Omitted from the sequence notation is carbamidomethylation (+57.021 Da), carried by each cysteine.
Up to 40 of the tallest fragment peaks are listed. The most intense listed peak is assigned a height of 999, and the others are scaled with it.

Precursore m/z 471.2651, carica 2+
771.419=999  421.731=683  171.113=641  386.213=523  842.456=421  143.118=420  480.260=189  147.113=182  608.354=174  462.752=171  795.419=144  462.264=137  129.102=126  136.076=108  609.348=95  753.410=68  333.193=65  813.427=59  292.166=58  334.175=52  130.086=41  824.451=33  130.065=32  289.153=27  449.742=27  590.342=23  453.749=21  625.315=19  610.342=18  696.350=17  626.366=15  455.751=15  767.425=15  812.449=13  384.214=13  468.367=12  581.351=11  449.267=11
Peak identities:
147.113 y1
333.193 y2
480.260 y3
608.354 y4
771.419 y5
386.213 y5++
842.456 y6
421.731 y6++
171.113 b2
334.175 b3
795.419 b6
129.102 y1-H2O
130.086 y1-NH3
590.342 y4-H2O
143.118 a2
767.425 a6
462.752 precursor-NH3++
292.166 internal YK
625.315 internal YKFW
136.076 imm Y
Sequences that fit:
1. VAYKFWK (confidence 0.99)
Modifications: none | Elemental formula: C49H68N10O9 | Theoretical neutral mass: 940.5171 Da | Error: -1.5 ppm | Matched intensity: 89% | Precursor neutral mass: 940.516 Da | Order not fixed by the main ion series: none

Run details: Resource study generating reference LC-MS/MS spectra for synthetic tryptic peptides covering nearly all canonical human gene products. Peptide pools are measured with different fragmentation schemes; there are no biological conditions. Sample conditions: run type: standard. The spectra were recorded with HCD fragmentation. Sample: chemically synthesised peptides.